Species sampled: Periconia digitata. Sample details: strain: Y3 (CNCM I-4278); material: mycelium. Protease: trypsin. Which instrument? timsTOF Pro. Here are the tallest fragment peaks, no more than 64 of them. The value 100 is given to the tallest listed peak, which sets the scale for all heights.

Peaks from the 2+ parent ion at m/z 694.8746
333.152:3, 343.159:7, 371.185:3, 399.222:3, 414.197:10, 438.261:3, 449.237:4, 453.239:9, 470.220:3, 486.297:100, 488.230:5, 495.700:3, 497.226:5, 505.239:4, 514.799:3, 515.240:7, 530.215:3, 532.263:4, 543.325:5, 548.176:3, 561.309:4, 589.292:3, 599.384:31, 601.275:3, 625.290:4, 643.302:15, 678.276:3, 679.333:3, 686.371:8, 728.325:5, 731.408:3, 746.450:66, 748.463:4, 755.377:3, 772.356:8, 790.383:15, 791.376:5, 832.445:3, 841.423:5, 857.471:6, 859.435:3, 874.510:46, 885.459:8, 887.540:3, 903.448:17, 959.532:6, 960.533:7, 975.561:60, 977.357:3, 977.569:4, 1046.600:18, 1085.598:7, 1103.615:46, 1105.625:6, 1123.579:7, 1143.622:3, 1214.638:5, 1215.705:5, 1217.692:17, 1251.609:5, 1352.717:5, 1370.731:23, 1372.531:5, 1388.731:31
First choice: GDIGATQFIPTLR 99%
Mods: none
Theoretical neutral mass: 1387.7460 Da
Share of listed intensity explained: 65%
Bonds covered: 8 of 12
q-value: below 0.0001
Source protein: Asl1-like glycosyl hydrolase catalytic domain-containing protein (PDIGIT_LOCUS8105, A0A9W4XNK7)
Precursor neutral mass: 1387.735 Da
Residues whose order the peaks leave open: G1-I3, P10-L12
Peak identities: [(486.297, "y4"), (599.384, "y5 +I"), (746.450, "y6 +F"), (874.510, "y7 +Q"), (975.561, "y8 +T"), (1046.600, "y9 +A"), (1103.615, "y10 +G"), (343.159, "b4"), (414.197, "b5 +A"), (515.240, "b6 +T"), (643.302, "b7 +Q"), (903.448, "b9 +FI"), (1214.638, "b12 +PTL"), (857.471, "y7-NH3"), (514.799, "y9-H2O++"), (1085.598, "y10-H2O"), (497.226, "b6-H2O"), (625.290, "b7-H2O"), (772.356, "b8-H2O"), (686.371, "prec-NH3++")]